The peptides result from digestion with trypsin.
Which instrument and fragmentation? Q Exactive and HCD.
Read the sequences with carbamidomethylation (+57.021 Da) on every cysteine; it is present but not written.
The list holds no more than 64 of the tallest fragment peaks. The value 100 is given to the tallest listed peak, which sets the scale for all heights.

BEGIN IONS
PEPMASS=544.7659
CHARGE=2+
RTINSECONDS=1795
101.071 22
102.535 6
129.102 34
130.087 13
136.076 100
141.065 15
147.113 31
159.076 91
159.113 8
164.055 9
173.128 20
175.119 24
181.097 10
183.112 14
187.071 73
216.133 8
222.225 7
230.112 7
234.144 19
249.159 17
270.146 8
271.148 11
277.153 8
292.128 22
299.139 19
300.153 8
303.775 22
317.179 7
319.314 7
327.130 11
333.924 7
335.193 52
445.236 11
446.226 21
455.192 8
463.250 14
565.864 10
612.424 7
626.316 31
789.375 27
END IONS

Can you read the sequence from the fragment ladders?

Precursor m/z = 544.7659, charge = 2+, neutral mass = 1087.517 Da.

Take water plus a proton (19.018) as the start and read the y series from the C-terminus:
y1 147.113: +128.095 = K
y2 234.144: +87.031 = S
y3 335.193: +101.049 = T
y4 463.250: +128.057 = Q
y5 626.316: +163.066 = Y
y6 789.375: +163.059 = Y
What is left from the last y ion to MH+: 299.15 = possibly L/I + W (order not shown)

From a start of one proton (1.007), the b ions read from the N-terminal end:
b? 187.071: +186.064 = possibly W, or A + D, or E + G (order not shown)
b? 300.153: +113.082 = L/I

The steps fix [186.064]LYYQTSK, where a mass stands for residues that they leave open. Any L could be I.

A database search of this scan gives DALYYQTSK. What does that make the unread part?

186.064 Da is DA, whose residues add up to 186.064.
Its calculated mass is 1087.519 Da, and the precursor gives 1087.517.

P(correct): 99%
Assignments: 101.07 (imm(Q)) | 129.10 (y_1-H2O) | 130.09 (y_1-NH3) | 136.08 (imm(Y)) | 147.11 (y_1) | 159.08 (a_2) | 187.07 (b_2) | 216.13 (y_2-H2O) | 230.11 (QT internal) | 234.14 (y_2) | 249.16 (LY-CO internal) | 277.15 (LY internal) | 292.13 (YQ internal) | 300.15 (b_3) | 317.18 (y_3-H2O) | 335.19 (y_3) | 445.24 (y_4-H2O) | 446.23 (y_4-NH3) | 455.19 (YYQ internal) | 463.25 (y_4) | 626.32 (y_5) | 789.38 (y_6)